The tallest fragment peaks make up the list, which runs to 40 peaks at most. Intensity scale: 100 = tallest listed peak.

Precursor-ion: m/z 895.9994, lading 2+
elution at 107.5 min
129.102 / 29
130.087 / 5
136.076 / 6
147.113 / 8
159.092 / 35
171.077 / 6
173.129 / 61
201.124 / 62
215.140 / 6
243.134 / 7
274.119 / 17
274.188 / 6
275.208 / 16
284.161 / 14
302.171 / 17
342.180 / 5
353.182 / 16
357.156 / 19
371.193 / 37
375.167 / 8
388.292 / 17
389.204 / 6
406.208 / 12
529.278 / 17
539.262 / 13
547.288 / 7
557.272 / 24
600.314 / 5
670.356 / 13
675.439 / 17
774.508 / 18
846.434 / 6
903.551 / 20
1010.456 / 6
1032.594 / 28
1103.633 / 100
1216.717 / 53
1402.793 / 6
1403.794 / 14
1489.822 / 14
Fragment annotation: [(147.113, "y1"), (275.208, "y2"), (388.292, "y3"), (675.439, "y6"), (774.508, "y7"), (903.551, "y8"), (1032.594, "y9"), (1103.633, "y10"), (1216.717, "y11"), (1402.793, "y12"), (1489.822, "y13"), (201.124, "b2"), (302.171, "b3"), (389.204, "b4"), (129.102, "y1-18"), (130.087, "y1-17"), (284.161, "b3-18"), (371.193, "b4-18"), (557.272, "b5-18"), (670.356, "b6-18"), (173.129, "a2"), (215.140, "IT internal"), (274.119, "SW internal"), (357.156, "TSW-18 internal"), (375.167, "TSW internal"), (159.092, "immonium W")]
Peptide matches:
  SITSWLAEEVSTVIKK (confidence 99%)
Molecular formula: C81H135N19O26; Share of listed intensity explained: 84%; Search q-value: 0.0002; Residues whose order the peaks leave open: S1-I2, S11-V13

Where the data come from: enzyme=trypsin. The instrument in this experiment was Q Exactive.